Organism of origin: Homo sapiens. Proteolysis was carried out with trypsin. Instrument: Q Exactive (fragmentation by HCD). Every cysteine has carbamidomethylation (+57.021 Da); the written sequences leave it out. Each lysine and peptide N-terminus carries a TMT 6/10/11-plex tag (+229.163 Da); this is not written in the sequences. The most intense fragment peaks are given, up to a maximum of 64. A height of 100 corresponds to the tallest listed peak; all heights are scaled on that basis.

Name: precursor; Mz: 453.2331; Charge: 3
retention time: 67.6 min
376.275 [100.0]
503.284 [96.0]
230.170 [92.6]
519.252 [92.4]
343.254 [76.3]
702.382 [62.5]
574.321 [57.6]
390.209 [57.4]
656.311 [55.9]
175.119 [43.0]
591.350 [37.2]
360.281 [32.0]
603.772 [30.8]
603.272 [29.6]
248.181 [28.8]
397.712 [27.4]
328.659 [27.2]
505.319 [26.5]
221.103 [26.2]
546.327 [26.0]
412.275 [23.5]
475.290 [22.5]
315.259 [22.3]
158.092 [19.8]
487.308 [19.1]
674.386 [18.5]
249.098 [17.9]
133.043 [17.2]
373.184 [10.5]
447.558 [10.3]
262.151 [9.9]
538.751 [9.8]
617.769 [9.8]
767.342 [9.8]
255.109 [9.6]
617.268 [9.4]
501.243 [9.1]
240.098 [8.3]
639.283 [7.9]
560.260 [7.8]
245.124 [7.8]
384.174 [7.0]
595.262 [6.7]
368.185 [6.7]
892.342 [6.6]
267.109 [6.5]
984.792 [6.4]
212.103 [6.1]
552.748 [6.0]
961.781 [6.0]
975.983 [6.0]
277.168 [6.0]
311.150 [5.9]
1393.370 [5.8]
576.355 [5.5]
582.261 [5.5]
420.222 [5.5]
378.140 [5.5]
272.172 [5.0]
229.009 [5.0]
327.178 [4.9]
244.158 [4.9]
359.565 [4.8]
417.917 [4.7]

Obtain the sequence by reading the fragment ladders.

The precursor at m/z 453.2331 with charge 3+ has a neutral mass of 1356.677 Da.

y series, read from the C-terminus, starting from water plus a proton (19.018):
y1 175.119: +156.101 = R
y2 262.151: +87.032 = S
y3 390.209: +128.058 = Q
y4 519.252: +129.043 = E
y5 656.311: +137.059 = H
Going from the last y ion to the whole peptide (MH+): 701.37 = an unresolved gap

Start at 1.007 (a proton) and follow the b series from the N-terminus:
b1 343.254: +342.247 = L/I with the terminal +229.16
b2 503.284: +160.030 = C(+57.02)
b3 574.321: +71.037 = A
b4 702.382: +128.061 = Q

Peptide: ICAQHEQSR | calculated mass: 1356.677 Da. Telling L from I takes more than these masses.

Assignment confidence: very strong, 99%
Fragment annotation:
175.119,y1
262.151,y2
390.209,y3
519.252,y4
656.311,y5
328.659,y5^2+
343.254,b1
503.284,b2
574.321,b3
702.382,b4
420.222,b5^2+
158.092,y1-NH3
245.124,y2-NH3
373.184,y3-NH3
501.243,y4-H2O
639.283,y5-NH3
767.342,y6-NH3
384.174,y6-NH3^2+
315.259,a1
475.290,a2
546.327,a3
674.386,a4
447.558,parent-NH3^3+
249.098,HE-H2O internal
267.109,HE internal
133.043,immonium C(cam)
230.170,intact tag